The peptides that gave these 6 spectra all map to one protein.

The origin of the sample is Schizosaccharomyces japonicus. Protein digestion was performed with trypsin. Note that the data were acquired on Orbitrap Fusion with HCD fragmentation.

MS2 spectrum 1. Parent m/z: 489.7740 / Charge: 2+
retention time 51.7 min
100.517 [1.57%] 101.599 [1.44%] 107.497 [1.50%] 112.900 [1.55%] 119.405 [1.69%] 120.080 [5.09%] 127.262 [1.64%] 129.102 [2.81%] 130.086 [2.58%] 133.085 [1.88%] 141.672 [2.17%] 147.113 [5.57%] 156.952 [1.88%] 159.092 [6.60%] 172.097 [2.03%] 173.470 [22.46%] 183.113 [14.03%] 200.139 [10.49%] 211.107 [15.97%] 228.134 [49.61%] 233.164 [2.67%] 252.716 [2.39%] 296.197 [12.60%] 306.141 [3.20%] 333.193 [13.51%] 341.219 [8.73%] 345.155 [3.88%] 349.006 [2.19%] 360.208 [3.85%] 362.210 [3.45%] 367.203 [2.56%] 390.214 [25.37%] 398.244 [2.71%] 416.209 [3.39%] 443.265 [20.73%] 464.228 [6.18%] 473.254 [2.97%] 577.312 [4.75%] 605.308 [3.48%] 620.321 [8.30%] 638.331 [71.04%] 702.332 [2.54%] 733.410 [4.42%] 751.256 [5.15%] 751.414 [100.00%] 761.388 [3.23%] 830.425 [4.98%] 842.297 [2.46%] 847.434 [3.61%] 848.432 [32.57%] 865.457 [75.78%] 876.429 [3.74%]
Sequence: LNLFTGWK (confidence 0.99)
Peak labels: immonium F = 120.080 | y1-H2O+ = 129.102 | y1-NH3+ = 130.086 | y1+ = 147.113 | immonium W = 159.092 | a2+ = 200.139 | b2-NH3+ = 211.107 | b2+ = 228.134 | y2+ = 333.193 | b3+ = 341.219 | int TGW = 345.155 | int LFT = 362.210 | y6-H2O++ = 367.203 | y3+ = 390.214 | y4-H2O+ = 473.254 | y5-H2O+ = 620.321 | y5+ = 638.331 | y6-H2O+ = 733.410 | y6+ = 751.414 | y7-NH3+ = 848.432 | y7+ = 865.457

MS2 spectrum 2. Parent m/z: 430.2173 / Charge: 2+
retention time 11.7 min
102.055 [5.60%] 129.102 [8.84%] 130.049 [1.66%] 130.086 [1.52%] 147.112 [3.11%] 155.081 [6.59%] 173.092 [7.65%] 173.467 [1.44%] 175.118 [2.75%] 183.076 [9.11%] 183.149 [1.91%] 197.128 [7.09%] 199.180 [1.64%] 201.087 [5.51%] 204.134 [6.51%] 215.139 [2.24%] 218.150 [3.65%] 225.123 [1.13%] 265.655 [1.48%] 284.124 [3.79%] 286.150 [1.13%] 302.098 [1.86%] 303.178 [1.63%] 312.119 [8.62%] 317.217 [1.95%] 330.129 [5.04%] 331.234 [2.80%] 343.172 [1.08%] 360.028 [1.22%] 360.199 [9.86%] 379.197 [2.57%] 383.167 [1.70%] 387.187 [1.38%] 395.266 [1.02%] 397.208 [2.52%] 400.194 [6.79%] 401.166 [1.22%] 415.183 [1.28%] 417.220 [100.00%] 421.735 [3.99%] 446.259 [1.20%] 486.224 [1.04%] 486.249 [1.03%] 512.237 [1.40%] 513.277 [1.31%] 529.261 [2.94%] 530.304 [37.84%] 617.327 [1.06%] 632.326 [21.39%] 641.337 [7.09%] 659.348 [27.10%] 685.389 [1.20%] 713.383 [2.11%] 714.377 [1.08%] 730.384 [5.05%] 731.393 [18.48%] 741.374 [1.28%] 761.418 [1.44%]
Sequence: EAEIGGQR (confidence 0.99)
Peak labels: a1+ = 102.055 | a2+ = 173.092 | y1+ = 175.118 | b2-H2O+ = 183.076 | b2+ = 201.087 | y5++ = 265.655 | y2-NH3+ = 286.150 | y2+ = 303.178 | b3-H2O+ = 312.119 | b3+ = 330.129 | y3-NH3+ = 343.172 | y3+ = 360.199 | y4-NH3+ = 400.194 | y4+ = 417.220 | y5-NH3+ = 513.277 | y5+ = 530.304 | y6-H2O+ = 641.337 | y6+ = 659.348 | y7+ = 730.384

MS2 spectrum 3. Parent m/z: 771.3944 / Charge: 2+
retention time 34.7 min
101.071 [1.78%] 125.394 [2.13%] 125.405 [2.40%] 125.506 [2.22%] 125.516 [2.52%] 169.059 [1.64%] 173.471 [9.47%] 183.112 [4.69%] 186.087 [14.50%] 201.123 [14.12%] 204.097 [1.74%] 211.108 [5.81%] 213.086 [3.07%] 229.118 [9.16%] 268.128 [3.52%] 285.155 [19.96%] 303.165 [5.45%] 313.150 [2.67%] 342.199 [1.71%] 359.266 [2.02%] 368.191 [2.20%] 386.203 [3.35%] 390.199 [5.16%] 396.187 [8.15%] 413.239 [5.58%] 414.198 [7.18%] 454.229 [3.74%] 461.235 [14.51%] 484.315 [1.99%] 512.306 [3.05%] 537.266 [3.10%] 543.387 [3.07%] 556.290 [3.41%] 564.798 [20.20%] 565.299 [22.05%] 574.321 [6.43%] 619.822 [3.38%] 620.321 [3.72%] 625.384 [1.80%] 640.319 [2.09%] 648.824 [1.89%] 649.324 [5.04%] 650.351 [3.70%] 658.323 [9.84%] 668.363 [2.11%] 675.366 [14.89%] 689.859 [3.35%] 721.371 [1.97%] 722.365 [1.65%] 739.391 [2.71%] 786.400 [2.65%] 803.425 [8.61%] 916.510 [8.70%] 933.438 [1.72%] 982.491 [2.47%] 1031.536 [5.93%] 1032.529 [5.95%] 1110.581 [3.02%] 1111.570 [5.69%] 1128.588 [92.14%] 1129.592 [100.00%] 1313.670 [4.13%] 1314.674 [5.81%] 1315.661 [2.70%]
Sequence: EVGQPDLQTIANEK (confidence 0.99)
Peak labels: immonium Q = 101.071 | int GQ = 186.087 | a2+ = 201.123 | b2-H2O+ = 211.108 | int PD = 213.086 | b2+ = 229.118 | b3-H2O+ = 268.128 | int VGQ = 285.155 | a4+ = 386.203 | y3+ = 390.199 | b4-H2O+ = 396.187 | b4+ = 414.198 | int QPDL = 454.229 | y4+ = 461.235 | y10-NH3++ = 556.290 | y10++ = 564.798 | y10++ isotope = 565.299 | y5+ = 574.321 | y11-H2O++ = 619.822 | y11-H2O++ isotope = 620.321 | y12-NH3++ = 648.824 | int PDLQTI = 668.363 | y6+ = 675.366 | y7-NH3+ = 786.400 | y7+ = 803.425 | y8+ = 916.510 | y9+ = 1031.536 | y10-H2O+ = 1110.581 | y10-NH3+ = 1111.570 | y10+ = 1128.588 | y10+ isotope = 1129.592 | y12+ = 1313.670 | y12+ isotope = 1314.674

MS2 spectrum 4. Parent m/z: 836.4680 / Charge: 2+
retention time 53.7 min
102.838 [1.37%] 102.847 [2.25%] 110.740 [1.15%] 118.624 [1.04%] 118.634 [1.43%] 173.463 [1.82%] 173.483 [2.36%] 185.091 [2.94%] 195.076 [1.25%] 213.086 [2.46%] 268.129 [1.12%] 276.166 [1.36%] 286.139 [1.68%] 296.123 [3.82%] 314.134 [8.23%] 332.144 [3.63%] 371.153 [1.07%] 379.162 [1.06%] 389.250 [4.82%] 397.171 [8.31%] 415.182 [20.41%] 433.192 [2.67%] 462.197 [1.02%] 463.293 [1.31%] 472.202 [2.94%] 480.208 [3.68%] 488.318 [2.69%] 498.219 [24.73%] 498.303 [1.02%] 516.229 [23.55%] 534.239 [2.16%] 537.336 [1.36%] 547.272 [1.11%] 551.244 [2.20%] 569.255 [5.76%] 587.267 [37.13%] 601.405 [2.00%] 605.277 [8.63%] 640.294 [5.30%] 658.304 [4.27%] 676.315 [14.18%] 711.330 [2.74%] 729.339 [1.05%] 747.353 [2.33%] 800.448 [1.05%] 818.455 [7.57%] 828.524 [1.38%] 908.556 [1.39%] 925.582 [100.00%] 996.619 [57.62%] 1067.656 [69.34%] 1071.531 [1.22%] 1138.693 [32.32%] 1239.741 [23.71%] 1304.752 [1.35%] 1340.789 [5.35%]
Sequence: [Acetyl]-STTTTAAAPNLLVLTR (confidence 0.99)
Peak labels: b2-H2O+ = 213.086 | y2+ = 276.166 | b3-H2O+ = 314.134 | b3+ = 332.144 | y3+ = 389.250 | b4-H2O+ = 415.182 | b4+ = 433.192 | y8++ = 463.293 | y4+ = 488.318 | b5-H2O+ = 516.229 | b5+ = 534.239 | int PNLLV = 537.336 | b6-H2O+ = 587.267 | y5+ = 601.405 | b6+ = 605.277 | b7-H2O+ = 658.304 | b7+ = 676.315 | b8-H2O+ = 729.339 | b8+ = 747.353 | y7+ = 828.524 | y8-NH3+ = 908.556 | y8+ = 925.582 | y9+ = 996.619 | y10+ = 1067.656 | b11+ = 1071.531 | y11+ = 1138.693 | y12+ = 1239.741 | y13+ = 1340.789

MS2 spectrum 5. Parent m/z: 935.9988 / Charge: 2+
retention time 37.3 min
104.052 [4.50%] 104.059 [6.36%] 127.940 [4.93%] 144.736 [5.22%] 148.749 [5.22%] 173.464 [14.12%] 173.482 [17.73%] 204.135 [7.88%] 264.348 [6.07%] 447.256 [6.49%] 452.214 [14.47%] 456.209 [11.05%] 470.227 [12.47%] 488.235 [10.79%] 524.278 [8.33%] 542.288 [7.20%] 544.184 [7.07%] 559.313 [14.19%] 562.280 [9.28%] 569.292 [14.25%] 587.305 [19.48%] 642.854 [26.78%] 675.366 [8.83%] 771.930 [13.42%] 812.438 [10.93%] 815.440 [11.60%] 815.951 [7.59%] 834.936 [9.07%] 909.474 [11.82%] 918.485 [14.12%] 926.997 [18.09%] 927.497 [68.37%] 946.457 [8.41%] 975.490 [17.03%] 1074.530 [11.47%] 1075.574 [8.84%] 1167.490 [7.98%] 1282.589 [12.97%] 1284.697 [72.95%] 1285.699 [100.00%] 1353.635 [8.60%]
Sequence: ELSTGVPIVYHLDKDGK (confidence 0.99)
Peak labels: y2+ = 204.135 | y4+ = 447.256 | b5-H2O+ = 470.227 | b5+ = 488.235 | a6+ = 559.313 | y5+ = 562.280 | b6-H2O+ = 569.292 | b6+ = 587.305 | y11++ = 642.854 | y6+ = 675.366 | y7+ = 812.438 | precursor-H2O++ = 926.997 | precursor-NH3++ = 927.497 | y8+ = 975.490 | y11+ = 1284.697 | y11+ isotope = 1285.699

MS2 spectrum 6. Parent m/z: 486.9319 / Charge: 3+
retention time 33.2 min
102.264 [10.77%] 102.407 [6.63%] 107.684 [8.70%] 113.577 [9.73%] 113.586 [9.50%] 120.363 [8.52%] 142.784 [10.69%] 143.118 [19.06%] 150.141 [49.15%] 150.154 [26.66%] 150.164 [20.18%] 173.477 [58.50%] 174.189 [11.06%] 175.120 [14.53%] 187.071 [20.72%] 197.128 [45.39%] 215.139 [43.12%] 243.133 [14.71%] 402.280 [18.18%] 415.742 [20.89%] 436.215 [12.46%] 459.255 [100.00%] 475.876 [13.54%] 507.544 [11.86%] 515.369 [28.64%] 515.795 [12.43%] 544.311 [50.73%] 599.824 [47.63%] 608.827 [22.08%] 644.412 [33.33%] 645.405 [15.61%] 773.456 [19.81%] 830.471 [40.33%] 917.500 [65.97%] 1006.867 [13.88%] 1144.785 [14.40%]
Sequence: ELEGLSGEEIVKR (confidence 0.99)
Peak labels: y1+ = 175.120 | int EG = 187.071 | a2+ = 215.139 | b2+ = 243.133 | y3+ = 402.280 | y7++ = 415.742 | y8++ = 459.255 | y4+ = 515.369 | y9++ = 515.795 | y10++ = 544.311 | y11-H2O++ = 599.824 | y11++ = 608.827 | y5+ = 644.412 | y6+ = 773.456 | y7+ = 830.471 | y8+ = 917.500

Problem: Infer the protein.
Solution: Phosphoglycerate mutase (gpm1, B6JZG9).

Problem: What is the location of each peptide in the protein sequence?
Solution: STTTTAAAPNLLVLTR (2-17), LNLFTGWK (26-33), EAEIGGQR (44-51), EVGQPDLQTIANEK (80-93), ELEGLSGEEIVKR (176-188), ELSTGVPIVYHLDKDGK (189-205).

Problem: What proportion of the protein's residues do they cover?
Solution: 76 of 214 residues covered (36%).